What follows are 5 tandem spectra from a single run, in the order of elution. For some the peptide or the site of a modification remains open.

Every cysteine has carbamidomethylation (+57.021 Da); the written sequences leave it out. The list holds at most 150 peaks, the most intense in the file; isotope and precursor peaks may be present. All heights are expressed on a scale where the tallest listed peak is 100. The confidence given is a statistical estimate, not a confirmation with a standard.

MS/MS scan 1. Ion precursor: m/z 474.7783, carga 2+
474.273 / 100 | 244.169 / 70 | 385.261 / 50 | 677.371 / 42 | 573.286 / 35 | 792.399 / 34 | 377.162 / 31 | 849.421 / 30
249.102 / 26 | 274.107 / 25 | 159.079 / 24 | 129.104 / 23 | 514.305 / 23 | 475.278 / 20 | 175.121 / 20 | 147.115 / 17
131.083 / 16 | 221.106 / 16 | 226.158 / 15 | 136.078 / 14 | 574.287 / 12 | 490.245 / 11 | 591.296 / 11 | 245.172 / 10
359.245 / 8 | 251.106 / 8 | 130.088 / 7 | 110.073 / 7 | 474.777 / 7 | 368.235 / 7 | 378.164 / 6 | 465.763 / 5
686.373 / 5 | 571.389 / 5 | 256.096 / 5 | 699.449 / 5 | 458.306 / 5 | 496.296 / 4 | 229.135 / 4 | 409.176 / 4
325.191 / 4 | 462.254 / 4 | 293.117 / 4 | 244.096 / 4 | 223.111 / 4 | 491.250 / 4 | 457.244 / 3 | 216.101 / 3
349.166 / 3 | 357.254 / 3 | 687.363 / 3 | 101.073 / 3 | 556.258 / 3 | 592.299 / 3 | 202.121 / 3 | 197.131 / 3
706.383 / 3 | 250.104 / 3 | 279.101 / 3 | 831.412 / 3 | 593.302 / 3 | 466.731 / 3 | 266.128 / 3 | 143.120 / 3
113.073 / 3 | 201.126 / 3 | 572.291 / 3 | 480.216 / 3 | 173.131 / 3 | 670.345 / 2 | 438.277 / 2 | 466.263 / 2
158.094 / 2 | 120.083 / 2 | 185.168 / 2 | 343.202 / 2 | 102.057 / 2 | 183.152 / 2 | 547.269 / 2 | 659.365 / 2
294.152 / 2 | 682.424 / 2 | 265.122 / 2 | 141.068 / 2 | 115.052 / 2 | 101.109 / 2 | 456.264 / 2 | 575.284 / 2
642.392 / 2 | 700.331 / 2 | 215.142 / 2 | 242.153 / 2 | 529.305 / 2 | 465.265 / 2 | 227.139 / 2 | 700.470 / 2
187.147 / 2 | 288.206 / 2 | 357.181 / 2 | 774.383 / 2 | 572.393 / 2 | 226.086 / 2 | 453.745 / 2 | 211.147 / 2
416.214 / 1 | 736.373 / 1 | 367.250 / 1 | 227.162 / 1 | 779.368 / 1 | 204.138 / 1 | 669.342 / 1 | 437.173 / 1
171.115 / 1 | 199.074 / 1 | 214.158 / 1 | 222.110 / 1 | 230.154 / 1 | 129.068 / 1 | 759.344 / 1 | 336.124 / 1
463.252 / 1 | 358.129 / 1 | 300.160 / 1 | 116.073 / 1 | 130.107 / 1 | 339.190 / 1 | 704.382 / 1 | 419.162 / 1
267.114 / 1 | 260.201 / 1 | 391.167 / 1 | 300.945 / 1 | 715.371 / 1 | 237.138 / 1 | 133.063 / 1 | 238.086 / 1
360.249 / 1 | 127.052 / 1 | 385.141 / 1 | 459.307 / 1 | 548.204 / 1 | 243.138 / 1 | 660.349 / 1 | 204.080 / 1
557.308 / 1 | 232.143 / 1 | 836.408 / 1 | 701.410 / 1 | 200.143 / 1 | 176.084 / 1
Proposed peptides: no confident match

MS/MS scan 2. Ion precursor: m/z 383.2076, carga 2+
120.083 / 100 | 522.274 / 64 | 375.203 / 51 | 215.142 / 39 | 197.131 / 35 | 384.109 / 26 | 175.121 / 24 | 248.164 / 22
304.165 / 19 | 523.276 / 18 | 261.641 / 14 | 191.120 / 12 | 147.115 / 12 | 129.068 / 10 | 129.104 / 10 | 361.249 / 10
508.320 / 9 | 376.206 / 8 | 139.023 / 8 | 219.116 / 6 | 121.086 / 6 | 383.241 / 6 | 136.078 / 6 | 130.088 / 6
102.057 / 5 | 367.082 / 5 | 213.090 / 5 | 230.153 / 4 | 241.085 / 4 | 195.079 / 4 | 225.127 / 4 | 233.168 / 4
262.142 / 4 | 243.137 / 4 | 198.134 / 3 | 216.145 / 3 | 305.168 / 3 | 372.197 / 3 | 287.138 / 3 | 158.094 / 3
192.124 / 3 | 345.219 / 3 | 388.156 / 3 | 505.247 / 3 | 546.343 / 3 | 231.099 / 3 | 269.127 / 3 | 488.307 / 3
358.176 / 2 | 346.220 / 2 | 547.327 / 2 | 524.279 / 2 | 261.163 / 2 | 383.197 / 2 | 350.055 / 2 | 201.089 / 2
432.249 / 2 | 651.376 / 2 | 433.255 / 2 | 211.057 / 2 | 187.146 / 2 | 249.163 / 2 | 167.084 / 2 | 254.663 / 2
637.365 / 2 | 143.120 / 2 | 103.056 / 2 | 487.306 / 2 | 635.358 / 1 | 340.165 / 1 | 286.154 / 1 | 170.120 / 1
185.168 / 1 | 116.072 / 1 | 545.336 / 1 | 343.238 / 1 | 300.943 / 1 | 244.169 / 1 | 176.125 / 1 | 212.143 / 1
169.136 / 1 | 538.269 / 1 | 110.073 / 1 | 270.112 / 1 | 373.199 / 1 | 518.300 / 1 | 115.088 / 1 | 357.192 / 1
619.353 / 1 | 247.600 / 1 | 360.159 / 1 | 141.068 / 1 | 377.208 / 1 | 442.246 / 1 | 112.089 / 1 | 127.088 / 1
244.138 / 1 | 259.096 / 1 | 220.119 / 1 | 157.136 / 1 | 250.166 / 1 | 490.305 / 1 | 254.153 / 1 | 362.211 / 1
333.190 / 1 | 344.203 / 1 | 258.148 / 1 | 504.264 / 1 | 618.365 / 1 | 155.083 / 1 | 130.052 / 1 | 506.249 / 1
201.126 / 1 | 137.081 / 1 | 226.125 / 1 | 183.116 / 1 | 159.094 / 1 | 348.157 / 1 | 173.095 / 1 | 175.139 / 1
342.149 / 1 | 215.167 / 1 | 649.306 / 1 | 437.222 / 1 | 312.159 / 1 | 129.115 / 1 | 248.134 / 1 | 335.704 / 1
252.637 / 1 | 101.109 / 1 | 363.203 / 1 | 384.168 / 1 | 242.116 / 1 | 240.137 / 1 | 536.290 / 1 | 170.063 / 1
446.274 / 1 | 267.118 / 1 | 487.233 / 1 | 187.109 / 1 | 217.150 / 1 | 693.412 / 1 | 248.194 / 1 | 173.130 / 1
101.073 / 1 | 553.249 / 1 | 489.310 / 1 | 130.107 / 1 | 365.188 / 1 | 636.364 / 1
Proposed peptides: no confident match

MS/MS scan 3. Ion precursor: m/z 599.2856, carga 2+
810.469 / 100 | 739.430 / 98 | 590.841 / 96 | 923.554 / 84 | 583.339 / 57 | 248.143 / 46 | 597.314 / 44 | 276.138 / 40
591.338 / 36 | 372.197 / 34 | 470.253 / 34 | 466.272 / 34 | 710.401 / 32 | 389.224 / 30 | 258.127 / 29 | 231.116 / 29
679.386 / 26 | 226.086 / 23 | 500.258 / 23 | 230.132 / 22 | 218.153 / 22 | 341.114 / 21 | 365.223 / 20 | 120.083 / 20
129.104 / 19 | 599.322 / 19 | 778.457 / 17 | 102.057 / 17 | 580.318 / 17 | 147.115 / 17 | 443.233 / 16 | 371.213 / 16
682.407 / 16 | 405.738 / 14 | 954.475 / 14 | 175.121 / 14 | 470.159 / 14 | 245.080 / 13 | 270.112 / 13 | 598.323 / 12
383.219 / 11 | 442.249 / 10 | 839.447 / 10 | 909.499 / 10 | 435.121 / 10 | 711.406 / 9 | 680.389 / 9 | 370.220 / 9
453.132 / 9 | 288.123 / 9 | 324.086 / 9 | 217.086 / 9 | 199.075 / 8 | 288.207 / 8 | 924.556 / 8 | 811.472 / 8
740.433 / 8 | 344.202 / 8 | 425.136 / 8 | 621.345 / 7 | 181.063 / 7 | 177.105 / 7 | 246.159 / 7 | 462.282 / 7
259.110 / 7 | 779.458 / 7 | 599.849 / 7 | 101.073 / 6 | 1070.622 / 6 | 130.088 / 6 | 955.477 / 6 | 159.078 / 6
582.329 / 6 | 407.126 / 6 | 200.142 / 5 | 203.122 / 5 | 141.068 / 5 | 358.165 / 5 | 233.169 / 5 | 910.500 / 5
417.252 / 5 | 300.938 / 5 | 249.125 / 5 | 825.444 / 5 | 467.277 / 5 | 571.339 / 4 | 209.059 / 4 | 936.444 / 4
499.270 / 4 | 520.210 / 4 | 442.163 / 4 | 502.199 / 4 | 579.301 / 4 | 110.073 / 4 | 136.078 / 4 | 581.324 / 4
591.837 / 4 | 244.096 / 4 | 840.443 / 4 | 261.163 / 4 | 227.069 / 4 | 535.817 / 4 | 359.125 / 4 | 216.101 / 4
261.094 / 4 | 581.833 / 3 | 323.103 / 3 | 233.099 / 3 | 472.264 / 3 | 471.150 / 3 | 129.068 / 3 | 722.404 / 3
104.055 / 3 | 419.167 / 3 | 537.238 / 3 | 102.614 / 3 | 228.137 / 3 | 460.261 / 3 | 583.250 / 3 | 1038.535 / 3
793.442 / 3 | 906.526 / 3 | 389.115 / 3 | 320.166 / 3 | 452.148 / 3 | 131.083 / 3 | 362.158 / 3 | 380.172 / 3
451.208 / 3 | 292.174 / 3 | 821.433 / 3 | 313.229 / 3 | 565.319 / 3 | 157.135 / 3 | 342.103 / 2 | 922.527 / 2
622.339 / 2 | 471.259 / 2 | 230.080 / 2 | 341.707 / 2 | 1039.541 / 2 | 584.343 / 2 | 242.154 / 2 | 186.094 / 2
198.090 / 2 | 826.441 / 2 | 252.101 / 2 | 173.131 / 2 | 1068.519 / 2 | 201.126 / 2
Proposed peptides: {"ENDELMTFAK": "99%"}
Elemental formula: C51H80N12O19S
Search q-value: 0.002
Residues the ladder does not order: none
Assignments:
102.057	a1
104.055	M immonium
120.083	F immonium
129.104	y1-H2O
130.088	y1-NH3
147.115	y1
200.142	y2-H2O
201.126	y2-NH3
216.101	a2
218.153	y2
226.086	b2-H2O
227.069	b2-NH3
244.096	b2
320.166	int. TFA
341.114	b3-H2O
358.165	int. DEL
359.125	b3
362.158	int. MTF-H2O
365.223	y3
380.172	int. MTF
451.208	int. MTFA
466.272	y4
467.277	y4 iso1
470.159	b4-H2O
579.301	y5-H2O
583.250	b5-H2O
597.314	y5
598.323	y5 iso1
710.401	y6
711.406	y6 iso1
821.433	y7-H2O
839.447	y7
954.475	y8
955.477	y8 iso1
1068.519	y9
Likely co-fragmented peptide: QFLAGVLSHAR, charge 2, m/z 599.85; its peaks: y1 175.121, y2 246.159, b2 276.138, y3 383.219, b3 389.224, b4 460.261, y4 470.253, y5 583.339, y6 682.407, y7 739.430, y8 810.469, y9 923.554, y10 1070.622

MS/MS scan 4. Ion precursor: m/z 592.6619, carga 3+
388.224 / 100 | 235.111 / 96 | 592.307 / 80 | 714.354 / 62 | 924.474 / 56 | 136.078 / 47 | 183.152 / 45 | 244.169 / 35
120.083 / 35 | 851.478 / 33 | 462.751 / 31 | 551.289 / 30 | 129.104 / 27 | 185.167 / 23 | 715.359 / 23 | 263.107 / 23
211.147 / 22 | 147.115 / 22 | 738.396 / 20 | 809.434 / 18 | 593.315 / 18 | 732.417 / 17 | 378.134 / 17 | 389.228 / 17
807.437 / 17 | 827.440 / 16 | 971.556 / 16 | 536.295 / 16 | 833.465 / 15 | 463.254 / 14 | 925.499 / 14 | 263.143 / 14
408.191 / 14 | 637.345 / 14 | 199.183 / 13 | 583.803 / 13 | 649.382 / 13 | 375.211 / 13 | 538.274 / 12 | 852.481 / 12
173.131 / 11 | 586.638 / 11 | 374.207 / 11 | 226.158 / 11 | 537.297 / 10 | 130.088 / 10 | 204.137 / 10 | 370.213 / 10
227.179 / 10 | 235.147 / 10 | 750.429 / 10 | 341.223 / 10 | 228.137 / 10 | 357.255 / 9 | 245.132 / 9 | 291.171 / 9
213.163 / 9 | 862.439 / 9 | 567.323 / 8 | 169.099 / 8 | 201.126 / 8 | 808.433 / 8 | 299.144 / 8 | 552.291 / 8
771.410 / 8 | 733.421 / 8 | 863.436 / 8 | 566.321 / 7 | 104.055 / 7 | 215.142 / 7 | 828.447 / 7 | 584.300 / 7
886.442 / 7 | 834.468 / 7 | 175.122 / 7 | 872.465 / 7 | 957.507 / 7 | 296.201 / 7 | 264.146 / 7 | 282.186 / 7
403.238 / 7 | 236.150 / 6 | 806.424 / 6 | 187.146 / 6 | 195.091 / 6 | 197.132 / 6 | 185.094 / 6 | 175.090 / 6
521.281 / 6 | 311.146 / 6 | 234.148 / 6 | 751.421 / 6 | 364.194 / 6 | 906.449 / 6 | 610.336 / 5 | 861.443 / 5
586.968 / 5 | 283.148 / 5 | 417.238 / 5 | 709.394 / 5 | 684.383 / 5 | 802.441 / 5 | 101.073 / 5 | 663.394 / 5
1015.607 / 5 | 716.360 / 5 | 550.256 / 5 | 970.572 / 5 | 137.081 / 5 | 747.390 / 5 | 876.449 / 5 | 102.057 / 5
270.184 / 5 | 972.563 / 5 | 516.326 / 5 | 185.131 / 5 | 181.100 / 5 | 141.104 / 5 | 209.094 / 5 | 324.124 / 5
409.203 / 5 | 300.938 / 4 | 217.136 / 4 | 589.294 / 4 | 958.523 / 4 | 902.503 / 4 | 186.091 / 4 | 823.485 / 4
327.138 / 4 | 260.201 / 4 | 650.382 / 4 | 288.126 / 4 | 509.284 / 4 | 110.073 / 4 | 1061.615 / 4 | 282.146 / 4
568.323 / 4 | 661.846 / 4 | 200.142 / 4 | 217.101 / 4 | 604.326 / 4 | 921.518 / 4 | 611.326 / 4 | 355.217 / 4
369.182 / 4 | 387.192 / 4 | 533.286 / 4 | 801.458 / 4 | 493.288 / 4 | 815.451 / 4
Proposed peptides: no reliable match

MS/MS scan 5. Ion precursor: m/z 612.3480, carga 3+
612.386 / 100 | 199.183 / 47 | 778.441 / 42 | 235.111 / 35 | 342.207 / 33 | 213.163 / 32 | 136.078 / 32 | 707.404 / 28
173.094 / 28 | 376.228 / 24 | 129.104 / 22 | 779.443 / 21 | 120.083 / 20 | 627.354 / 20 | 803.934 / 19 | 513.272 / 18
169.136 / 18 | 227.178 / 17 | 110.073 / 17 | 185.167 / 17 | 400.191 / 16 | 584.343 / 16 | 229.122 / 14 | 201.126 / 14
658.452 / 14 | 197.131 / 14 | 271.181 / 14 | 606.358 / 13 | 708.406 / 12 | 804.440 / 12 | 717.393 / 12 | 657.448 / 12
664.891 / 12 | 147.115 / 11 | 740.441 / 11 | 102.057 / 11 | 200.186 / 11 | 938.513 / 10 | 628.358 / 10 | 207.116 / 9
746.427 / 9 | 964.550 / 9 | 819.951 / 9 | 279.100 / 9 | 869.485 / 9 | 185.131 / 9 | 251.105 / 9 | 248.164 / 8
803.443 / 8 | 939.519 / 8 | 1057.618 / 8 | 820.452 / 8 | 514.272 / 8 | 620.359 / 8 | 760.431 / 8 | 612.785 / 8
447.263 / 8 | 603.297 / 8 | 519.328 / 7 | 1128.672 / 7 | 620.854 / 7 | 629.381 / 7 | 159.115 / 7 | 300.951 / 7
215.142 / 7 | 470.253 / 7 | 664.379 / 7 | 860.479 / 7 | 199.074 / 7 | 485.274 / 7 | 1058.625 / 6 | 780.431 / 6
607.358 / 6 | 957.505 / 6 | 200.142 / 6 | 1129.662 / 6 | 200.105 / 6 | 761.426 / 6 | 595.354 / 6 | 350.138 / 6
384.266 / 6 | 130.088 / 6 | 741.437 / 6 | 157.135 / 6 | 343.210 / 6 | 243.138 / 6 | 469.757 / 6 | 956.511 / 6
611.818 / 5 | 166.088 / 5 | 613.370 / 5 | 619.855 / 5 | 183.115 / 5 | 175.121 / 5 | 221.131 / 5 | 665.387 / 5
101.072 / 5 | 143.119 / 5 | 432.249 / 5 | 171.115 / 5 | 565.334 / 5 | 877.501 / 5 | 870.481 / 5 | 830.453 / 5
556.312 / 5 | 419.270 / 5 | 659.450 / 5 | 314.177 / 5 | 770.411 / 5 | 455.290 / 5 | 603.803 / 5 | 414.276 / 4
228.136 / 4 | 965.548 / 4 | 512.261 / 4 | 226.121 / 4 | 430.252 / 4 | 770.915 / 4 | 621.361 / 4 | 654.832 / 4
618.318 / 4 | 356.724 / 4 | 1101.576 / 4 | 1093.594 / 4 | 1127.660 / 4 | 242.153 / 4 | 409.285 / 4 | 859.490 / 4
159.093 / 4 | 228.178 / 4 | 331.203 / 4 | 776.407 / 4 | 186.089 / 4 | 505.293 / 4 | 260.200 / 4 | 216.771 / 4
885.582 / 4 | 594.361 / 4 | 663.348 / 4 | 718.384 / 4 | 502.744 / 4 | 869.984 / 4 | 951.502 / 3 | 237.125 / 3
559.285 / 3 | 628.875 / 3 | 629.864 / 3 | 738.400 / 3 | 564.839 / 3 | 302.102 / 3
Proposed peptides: not identified

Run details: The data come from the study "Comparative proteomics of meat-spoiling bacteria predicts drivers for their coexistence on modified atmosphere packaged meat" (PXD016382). Sample conditions: material: bacterial cells; medium: meat simulation medium; time: exponential growth phase. Protein digestion was performed with trypsin. The measurements used Q Exactive HF-X as the mass spectrometer and HCD for fragmentation.